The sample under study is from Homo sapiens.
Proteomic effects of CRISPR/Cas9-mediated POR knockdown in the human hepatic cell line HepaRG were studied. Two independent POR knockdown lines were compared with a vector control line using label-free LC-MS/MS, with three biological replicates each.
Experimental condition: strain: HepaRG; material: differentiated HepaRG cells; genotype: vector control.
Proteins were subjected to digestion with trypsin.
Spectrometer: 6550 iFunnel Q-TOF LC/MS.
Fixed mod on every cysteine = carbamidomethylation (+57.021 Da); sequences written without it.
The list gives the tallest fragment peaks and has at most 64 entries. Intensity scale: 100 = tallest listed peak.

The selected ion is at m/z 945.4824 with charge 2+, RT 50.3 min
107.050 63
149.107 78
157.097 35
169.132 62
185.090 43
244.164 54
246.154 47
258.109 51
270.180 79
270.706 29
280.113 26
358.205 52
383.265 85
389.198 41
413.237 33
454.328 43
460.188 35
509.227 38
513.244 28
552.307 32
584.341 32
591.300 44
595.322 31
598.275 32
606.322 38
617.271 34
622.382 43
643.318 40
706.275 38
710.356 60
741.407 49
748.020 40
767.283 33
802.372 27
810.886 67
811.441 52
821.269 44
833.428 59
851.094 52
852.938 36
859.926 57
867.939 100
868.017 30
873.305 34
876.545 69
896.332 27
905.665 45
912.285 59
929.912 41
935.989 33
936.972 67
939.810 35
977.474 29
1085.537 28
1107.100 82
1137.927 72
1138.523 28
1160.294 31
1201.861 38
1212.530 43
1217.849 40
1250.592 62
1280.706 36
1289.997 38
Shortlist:
  [+43.0058]-LILADALCYAHTFNPK: 0.80
Neutral mass: 1888.950 Da
Labelled peaks: y2+ (244.164), y3+ (358.205), y5+ (606.322), y8+ (977.474), y10+ (1250.592), y14++ (810.886), b1+ (157.097), b2+ (270.180), b3+ (383.265), y14-NH3++ (802.372), p-NH3++ (936.972), int(ADA) (258.109), int(ILAD) (413.237)